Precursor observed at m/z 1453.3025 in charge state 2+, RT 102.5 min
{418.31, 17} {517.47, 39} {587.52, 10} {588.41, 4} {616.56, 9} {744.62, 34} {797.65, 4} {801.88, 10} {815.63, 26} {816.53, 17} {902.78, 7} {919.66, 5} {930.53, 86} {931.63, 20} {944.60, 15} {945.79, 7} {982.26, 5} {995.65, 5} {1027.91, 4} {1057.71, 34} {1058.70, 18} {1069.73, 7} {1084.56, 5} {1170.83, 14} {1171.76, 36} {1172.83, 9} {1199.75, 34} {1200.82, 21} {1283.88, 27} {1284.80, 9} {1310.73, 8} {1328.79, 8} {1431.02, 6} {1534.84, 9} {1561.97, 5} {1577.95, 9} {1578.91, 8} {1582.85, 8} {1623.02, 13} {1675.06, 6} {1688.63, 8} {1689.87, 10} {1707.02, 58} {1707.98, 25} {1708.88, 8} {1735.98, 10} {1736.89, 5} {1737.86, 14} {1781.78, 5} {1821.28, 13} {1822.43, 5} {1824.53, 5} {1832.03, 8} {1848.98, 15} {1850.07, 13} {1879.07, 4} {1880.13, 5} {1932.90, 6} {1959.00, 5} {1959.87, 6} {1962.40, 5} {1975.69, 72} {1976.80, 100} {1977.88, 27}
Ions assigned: 815.63 (y8), 944.60 (y9 +E), 1057.71 (y10 +L), 1170.83 (y11 +I), 1283.88 (y12 +I), 1431.02 (y13 +F), 1577.95 (y14 +F), 1707.02 (y15 +E), 1879.07 (y17 +GD), 418.31 (b1 +(itraq8)-I), 517.47 (b2 +V), 616.56 (b3 +V), 744.62 (b4 +Q), 930.53 (b6 +GE), 1199.75 (b9 +PGD), 1328.79 (b10 +E), 1623.02 (b12 +FF), 1735.98 (b13 +I), 1848.98 (b14 +I), 797.65 (y8-H2O), 1310.73 (b10-H2O), 1832.03 (b14-NH3), 1171.76 (a9), 816.53 (y8+i), 931.63 (b6+i), 945.79 (y9+i), 1058.70 (y10+i), 1200.82 (b9+i), 1284.80 (y12+i), 1578.91 (y14+i), 1707.98 (y15+i), 1736.89 (b13+i), 1850.07 (b14+i), 1880.13 (y17+i)
ID: (itraq8)-IVVQGEPGDEFFIILEGTAAVLQR
Confidence in the match: very strong
Also possible: -
Modifications: an iTRAQ 8-plex tag on the N-terminus; Elemental formula: C126[13C]7H213N32[15N]O39; Monoisotopic mass: 2904.5904 Da; Precursor error: +0.0 ppm; Bond coverage: 14 of 23; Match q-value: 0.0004; Measured neutral mass: 2904.590 Da; Order taken from the database: G5-E6, G8-D9, G17-R24

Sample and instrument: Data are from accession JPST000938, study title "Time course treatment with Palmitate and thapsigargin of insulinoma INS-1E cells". Sample organism: Rattus rattus. Sample details: material: INS-1E insulinoma cells; strain: INS-1E. The protease here was trypsin. These are CID spectra acquired on LTQ Orbitrap Velos. Fragments were measured at unit resolution, so match them within 0.5 m/z.